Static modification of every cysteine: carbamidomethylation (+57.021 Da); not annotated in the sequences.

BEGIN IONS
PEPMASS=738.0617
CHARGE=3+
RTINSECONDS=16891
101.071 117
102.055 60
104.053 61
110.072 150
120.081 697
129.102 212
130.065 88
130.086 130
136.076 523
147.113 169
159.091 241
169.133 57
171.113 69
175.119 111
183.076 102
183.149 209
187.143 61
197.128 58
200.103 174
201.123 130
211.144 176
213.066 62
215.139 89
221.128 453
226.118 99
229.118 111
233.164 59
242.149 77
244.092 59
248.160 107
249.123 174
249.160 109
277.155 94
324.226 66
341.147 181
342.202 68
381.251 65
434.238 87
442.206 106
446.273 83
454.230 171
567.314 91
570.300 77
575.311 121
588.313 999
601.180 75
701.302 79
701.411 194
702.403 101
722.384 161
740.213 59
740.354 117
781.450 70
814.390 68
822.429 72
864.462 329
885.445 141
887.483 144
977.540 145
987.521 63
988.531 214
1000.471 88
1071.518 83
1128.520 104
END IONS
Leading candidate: TFPILGSVGDTFLYLPGWTK
Confidence: strong
Modified residues: none
Formula: C108H158N22O28
Intensity explained: 56%
Cleavages seen: 8 of 19
From protein: Beta-galactosidase-1-like protein (GLB1L, Q6UWU2)
Residues: 544-563
Protein's organism: Homo sapiens
Observed mass: 2211.163 Da
Residues whose order the peaks leave open: T1-F2, P3-D10, T11-F12, Y14-L15, P16-G17
Marked peaks: y1 at 147.113 | y2 at 248.160 | y3 at 434.238 | y5 at 588.313 | y7 at 864.462 | y8 at 977.540 | b2 at 249.123 | b10 at 987.521 | y1-H2O at 129.102 | y1-NH3 at 130.086 | y5-H2O at 570.300 | y6-H2O++ at 342.202 | a2 at 221.128 | LG internal at 171.113 | PI-CO internal at 183.149 | PI internal at 211.144 | LY-CO internal at 249.160 | LY internal at 277.155 | PIL internal at 324.226 | PILG internal at 381.251 | PGWT internal at 442.206 | imm(F) at 120.081 | imm(Y) at 136.076 | imm(W) at 159.091

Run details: The sample analysed here came from Homo sapiens. Recorded for this sample: material: ejaculated spermatozoa. The protease used was trypsin. For these spectra the fragmentation method was HCD.